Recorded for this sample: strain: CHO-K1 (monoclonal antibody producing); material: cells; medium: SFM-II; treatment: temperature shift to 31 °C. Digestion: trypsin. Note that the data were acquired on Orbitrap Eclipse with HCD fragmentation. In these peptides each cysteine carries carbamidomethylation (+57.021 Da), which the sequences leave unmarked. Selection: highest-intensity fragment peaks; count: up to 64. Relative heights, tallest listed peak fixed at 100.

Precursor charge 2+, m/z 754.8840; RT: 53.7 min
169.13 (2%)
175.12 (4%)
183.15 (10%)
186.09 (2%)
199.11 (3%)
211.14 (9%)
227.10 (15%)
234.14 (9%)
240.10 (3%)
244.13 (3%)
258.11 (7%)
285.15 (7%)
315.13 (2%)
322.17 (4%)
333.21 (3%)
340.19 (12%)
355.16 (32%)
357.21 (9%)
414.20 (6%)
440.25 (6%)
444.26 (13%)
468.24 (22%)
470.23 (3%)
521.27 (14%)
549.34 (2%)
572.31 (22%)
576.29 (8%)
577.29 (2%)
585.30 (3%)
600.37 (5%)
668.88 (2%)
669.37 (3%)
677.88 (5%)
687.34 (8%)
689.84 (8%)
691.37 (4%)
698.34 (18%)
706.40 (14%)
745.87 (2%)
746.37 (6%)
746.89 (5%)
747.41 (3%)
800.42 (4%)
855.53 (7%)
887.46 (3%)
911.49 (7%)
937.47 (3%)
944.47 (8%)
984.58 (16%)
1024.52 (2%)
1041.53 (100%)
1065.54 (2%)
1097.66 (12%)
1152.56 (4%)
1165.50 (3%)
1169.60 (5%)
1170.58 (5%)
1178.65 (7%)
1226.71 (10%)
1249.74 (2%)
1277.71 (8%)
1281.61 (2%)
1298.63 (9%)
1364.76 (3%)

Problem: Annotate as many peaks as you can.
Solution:
175.12: y1
444.26: y4
572.31: y5
687.34: y6
800.42: y7
887.46: y8
944.47: y9
1041.53: y10
521.27: y10++
585.30: y11++
1298.63: y12
698.34: y13++
211.14: b2
340.19: b3
468.24: b4
937.47: b9
1152.56: y11-NH3
576.29: y11-H2O++
1281.61: y12-NH3
689.84: y13-NH3++
322.17: b3-H2O
183.15: a2
440.25: a4
746.37: precursor-NH3++
199.11: internal-PE-CO
227.10: internal-PE
240.10: internal-EQ-H2O
258.11: internal-EQ
355.16: internal-PEQ

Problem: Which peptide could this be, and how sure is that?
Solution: LPEQPGSLDQPATR
Conf.: very high

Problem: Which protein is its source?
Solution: Transport and Golgi organization protein 1 homolog (Mia3, A0A9J7JJW1), residues 1044 to 1057; number of other genes with the same peptide: 2.

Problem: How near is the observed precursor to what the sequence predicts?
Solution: Taking 754.8888 as the calculated m/z, the error equals -6.4 ppm.